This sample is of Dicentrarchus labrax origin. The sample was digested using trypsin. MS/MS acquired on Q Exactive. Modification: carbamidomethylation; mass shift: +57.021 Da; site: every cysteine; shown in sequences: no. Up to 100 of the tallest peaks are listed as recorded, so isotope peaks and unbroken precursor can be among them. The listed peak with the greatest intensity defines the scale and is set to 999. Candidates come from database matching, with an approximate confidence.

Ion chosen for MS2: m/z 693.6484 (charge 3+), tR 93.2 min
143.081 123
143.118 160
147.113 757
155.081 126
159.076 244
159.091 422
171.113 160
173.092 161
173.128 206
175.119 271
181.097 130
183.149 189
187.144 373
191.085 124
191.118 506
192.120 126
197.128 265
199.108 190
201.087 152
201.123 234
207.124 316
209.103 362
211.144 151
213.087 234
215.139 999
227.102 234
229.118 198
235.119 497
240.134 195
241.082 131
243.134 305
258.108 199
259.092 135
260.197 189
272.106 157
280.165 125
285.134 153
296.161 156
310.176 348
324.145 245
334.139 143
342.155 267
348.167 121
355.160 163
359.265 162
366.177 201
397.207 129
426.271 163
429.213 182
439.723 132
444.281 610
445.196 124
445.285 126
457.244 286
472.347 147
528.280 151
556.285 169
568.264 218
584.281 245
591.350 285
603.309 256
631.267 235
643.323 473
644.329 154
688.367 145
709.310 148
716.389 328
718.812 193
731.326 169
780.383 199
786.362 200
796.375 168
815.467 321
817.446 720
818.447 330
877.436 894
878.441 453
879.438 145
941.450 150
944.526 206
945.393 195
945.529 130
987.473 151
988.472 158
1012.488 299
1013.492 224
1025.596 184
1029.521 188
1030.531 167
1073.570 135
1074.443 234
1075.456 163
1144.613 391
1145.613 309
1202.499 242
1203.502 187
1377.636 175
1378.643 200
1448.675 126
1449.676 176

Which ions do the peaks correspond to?
- 877.436: y6
- 147.113: y1
- 643.323: y4
- 878.441: y6 isotope
- 159.091: immonium W
- 310.176: y2
- 457.244: y3
- 342.155: GFH internal
- 159.076: b2
- 1202.499: b11
- 631.267: b6
- 1074.443: b10
- 568.264: PHWF internal
- 1378.643: y10 isotope
- 780.383: y5
- 945.393: b9
- 718.812: b13^2
- 1203.502: b11 isotope
- 1449.676: y11 isotope
- 1377.636: y10
- 731.326: PHWFY internal
- 355.160: EQP internal
- 1075.456: b10 isotope
- 988.472: y7-NH3
- 272.106: b3-H2O
- 644.329: y4 isotope
- 879.438: y6 2nd isotope
- 1448.675: y11

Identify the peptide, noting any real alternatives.
ASMGFHAGWEQPHWFYK
Estimated probability: 99%
Lower-ranked matches: none close

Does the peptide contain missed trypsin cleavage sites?
Missed cleavages: none.

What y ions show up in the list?
y1, y2, y3, y4, y5, y6, y10 and y11.

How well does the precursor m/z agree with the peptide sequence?
Compared with the calculated m/z (693.6492), the error amounts to -1.1 ppm.